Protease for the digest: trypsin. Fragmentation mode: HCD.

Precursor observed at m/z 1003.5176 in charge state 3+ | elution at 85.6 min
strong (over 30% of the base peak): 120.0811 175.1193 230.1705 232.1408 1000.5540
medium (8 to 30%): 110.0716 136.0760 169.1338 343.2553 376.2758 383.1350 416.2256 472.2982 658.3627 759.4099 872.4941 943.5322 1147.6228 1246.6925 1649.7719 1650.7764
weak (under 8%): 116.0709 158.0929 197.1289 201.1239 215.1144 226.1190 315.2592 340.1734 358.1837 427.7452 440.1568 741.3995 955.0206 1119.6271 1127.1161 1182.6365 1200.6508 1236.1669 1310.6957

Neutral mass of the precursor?
3007.531 Da = 3 × (m/z − 1.00728).

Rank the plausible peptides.
[TMT6plex]-IEGETLAGFVLPVEGRPQEFAVGC[Trioxidation]GR
Conf.: high, 90%

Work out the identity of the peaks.
232.1408 is y2, 175.1193 is y1, 120.0811 is imm F, 230.1705 is tag ion, 1000.5540 is b8, 759.4099 is b5, 1147.6228 is b9, 658.3627 is b4, 872.4941 is b6, 383.1350 is y3, 1650.7764 is y15 isotope, 472.2982 is b2, 1649.7719 is y15, 1246.6925 is b10, 943.5322 is b7, 343.2553 is b1, 169.1338 is internal PV-CO, 741.3995 is b5-H2O, 226.1190 is internal PQ, 197.1289 is internal PV, 315.2592 is a1, 1119.6271 is a9, 158.0929 is y1-NH3, 440.1568 is y4, 215.1144 is y2-NH3

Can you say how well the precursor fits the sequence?
The m/z should be 1003.5165 in theory, so the error is +1.1 ppm.

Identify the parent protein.
Regucalcin (regucalcin-RD, C6TP78), residues 74 to 99; it is shared, with other genes numbering 1.